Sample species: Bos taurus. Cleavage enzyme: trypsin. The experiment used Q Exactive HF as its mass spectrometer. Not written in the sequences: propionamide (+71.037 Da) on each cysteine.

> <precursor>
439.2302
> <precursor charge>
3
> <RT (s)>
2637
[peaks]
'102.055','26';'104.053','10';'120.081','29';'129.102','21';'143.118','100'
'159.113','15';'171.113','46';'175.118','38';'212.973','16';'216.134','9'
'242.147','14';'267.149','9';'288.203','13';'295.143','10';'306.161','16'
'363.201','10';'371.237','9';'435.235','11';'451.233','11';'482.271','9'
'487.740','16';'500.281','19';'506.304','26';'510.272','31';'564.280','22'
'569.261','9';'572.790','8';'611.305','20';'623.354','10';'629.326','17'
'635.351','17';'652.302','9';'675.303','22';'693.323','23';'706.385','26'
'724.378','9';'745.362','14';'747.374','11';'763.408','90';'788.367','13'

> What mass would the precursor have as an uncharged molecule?
1314.669 Da, i.e. (m/z − 1.00728) × 3.

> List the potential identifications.
SKFFIEEM[Oxidation]IR
Probability correct: 99%

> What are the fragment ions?
175.118 = y1, 510.272 = b4, 120.081 = F immonium, 102.055 = E immonium, 693.323 = y5, 675.303 = y5-H2O, 564.280 = y4, 500.281 = y4-CH4SO, 629.326 = y5-CH4SO, 288.203 = y2, 435.235 = y3, 104.053 = M immonium, 363.201 = b3, 623.354 = b5, 371.237 = y3-CH4SO, 216.134 = b2
Probable co-eluting peptide: IGAEFLAR, 2+, precursor 438.75. Ions: 171.113 = b2, 506.304 = y4, 635.351 = y5, 706.385 = y6, 763.408 = y7